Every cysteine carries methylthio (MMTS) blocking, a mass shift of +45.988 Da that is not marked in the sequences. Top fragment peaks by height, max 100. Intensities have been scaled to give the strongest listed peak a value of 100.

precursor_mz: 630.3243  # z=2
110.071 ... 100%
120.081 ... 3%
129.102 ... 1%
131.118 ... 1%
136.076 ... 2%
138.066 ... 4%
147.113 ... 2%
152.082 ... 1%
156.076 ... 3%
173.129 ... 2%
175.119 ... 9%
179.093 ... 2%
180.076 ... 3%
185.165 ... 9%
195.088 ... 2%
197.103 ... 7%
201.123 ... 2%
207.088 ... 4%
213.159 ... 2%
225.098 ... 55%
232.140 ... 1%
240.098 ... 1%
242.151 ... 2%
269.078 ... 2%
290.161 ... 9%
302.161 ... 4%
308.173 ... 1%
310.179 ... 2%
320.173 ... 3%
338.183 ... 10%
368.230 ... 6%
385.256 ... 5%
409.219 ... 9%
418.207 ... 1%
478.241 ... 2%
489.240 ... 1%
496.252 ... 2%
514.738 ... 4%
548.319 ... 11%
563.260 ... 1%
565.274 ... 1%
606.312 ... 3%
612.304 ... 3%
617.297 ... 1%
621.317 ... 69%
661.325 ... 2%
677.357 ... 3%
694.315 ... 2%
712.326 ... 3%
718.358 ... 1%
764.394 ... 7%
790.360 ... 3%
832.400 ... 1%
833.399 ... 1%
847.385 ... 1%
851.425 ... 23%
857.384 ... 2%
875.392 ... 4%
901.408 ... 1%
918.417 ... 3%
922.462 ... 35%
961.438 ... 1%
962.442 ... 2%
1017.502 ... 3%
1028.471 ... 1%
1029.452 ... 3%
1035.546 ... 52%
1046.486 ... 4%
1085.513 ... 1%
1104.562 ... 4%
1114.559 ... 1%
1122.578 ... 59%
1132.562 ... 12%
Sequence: HSLASSEYPIR - confident
Modifications: none; Chemical formula: C55H86N16O18; Theoretical neutral mass: 1258.6306 Da; Precursor mass error: +2.7 ppm; Matched intensity: 81%; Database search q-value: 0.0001; From protein: Galactokinase (Galk1, A0A8I6ARU6); Organism: Rattus norvegicus; Residues whose order the peaks leave open: P9-I10
Ions assigned:
  175.119 y1
  385.256 y3
  548.319 y4
  677.357 y5
  764.394 y6
  851.425 y7
  922.462 y8
  1035.546 y9
  1122.578 y10
  225.098 b2
  338.183 b3
  409.219 b4
  496.252 b5
  712.326 b7
  875.392 b8
  368.230 y3-NH3
  1104.562 y10-H2O
  207.088 b2-H2O
  320.173 b3-H2O
  478.241 b5-H2O
  565.274 b6-H2O
  694.315 b7-H2O
  857.384 b8-H2O
  197.103 a2
  621.317 precursor-H2O++
  173.129 SL-CO internal
  201.123 SL internal
  110.071 Imm-H
  136.076 Imm-Y

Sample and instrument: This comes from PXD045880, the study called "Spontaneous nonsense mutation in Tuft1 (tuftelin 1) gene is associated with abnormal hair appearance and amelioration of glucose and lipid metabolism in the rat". The sample was sourced from Rattus norvegicus. The study asks how a spontaneous nonsense mutation in the Tuft1 gene, found in the BXH6 recombinant inbred rat strain, affects glucose and lipid metabolism. Liver proteomes of four wild-type and four Tuft1 mutant BXH6 rats were compared by label-free DDA proteomics. Proteolytic enzyme: trypsin. Fragment spectra were generated by HCD and measured on Orbitrap Exploris 480.